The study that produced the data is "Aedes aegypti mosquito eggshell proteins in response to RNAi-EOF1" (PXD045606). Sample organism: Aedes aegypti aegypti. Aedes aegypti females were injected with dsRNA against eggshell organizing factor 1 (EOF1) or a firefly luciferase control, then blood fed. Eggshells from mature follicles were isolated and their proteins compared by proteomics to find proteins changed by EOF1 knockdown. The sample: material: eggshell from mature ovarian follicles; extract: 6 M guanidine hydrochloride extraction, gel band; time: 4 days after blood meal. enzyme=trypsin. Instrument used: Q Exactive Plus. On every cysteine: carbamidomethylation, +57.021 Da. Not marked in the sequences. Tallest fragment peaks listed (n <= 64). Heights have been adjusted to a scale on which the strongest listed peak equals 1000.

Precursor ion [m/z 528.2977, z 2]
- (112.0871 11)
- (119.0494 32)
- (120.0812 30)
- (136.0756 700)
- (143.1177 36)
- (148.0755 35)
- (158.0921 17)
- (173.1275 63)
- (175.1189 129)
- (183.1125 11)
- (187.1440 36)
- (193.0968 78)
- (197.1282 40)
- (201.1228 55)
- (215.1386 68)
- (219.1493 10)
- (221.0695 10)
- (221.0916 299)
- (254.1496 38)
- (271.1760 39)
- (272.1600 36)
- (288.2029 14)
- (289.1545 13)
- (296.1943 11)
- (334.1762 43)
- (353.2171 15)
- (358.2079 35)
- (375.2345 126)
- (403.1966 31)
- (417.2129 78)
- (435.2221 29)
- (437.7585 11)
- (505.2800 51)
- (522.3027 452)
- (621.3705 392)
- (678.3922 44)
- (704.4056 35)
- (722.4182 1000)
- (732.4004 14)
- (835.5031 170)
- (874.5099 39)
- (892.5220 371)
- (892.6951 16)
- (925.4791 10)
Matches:
1. YGITVFSLR (prob. 0.99)
Molecular formula: C50H78N12O13 | Share of listed intensity explained: 94% | Neutral mass: 1054.581 Da | Residues the ladder does not order: none
Matched peaks:
mz,ion
175.1189,y1 +R
288.2029,y2 +L
375.2345,y3 +S
522.3027,y4 +F
621.3705,y5 +V
722.4182,y6 +T
835.5031,y7 +I
892.5220,y8 +G
221.0916,b2 +YG
334.1762,b3 +I
435.2221,b4 +T
158.0921,y1-NH3
271.1760,y2-NH3
358.2079,y3-NH3
505.2800,y4-NH3
704.4056,y6-H2O
874.5099,y8-H2O
437.7585,y8-H2O++
417.2129,b4-H2O
193.0968,a2
173.1275,internal TV-CO
183.1125,internal TV-H2O
187.1440,internal IT-CO
197.1282,internal IT-H2O
201.1228,internal TV
215.1386,internal IT
254.1496,internal GIT-H2O
272.1600,internal GIT
112.0871,immonium R-NH3
120.0812,immonium F
136.0756,immonium Y